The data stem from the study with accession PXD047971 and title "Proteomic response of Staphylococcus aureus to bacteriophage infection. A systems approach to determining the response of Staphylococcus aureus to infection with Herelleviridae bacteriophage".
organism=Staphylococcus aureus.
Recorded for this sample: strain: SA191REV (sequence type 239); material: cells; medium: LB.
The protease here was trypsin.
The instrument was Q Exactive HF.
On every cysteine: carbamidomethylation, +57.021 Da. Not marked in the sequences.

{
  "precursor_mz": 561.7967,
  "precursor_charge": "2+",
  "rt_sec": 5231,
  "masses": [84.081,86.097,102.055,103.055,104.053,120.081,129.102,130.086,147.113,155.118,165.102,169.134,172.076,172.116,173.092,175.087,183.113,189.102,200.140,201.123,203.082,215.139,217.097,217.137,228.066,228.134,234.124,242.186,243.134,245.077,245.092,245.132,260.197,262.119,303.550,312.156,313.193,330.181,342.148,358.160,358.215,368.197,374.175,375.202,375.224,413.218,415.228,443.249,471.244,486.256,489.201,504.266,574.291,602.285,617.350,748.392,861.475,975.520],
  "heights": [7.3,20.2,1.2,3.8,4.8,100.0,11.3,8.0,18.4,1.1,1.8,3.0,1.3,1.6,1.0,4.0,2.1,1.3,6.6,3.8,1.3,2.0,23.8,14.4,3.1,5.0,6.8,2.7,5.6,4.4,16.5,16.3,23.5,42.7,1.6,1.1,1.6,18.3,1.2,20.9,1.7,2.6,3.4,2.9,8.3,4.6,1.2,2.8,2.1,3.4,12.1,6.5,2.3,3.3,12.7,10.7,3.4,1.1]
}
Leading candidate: FNIMLEDIK [confident]
Molecular formula: C51H83N11O15S; Calculated monoisotopic mass: 1121.5791 Da; Precursor mass error: -0.2 ppm; Bond coverage: 8 of 8; From protein: Poly(ribitol-phosphate) beta-N-acetylglucosaminyltransferase TarS (tarS, A0A0H3JPC6); Location: 413-421; Order not fixed by the main ion series: none
Assignments:
ion	m/z
y1+	147.113
y2+	260.197
y3+	375.224
y4+	504.266
y5+	617.350
y6+	748.392
y7+	861.475
y8+	975.520
b2+	262.119
b3+	375.202
y1-H2O+	129.102
y1-NH3+	130.086
y2-H2O+	242.186
y4-H2O+	486.256
b2-NH3+	245.092
a2+	234.124
int NI-CO	200.140
int LE-CO	215.139
int IM-CO	217.137
int NI	228.134
int LE	243.134
int ED	245.077
int IM	245.132
int LED	358.160
int IML	358.215
int MLE	374.175
int LEDI	471.244
int MLED	489.201
imm. K-NH3	84.081
imm. L/I	86.097
imm. E	102.055
imm. M	104.053
imm. F	120.081